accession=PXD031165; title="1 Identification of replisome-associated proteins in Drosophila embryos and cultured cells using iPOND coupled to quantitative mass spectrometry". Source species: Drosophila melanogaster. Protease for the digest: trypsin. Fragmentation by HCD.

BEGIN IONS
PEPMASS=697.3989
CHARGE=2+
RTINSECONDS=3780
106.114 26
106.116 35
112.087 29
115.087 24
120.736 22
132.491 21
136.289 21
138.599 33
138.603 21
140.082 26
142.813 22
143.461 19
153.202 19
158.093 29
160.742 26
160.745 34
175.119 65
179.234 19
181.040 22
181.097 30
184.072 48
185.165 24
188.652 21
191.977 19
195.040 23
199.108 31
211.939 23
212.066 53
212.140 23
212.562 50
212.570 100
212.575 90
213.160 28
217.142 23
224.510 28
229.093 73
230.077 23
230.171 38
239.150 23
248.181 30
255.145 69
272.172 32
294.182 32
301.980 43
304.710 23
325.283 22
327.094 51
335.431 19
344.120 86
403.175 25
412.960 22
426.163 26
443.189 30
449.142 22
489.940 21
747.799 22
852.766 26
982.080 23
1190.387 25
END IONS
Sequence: NNDVLVRPTIPR, 80%
Precursor neutral mass: 1392.783 Da
What each peak is: immonium R-NH3 = 112.087 | y1-NH3 = 158.093 | y1 = 175.119 | b2-NH3 = 212.066 | b2 = 229.093 | y2-NH3 = 255.145 | y2 = 272.172 | b3-NH3 = 327.094 | b3 = 344.120 | b4-NH3 = 426.163 | b4 = 443.189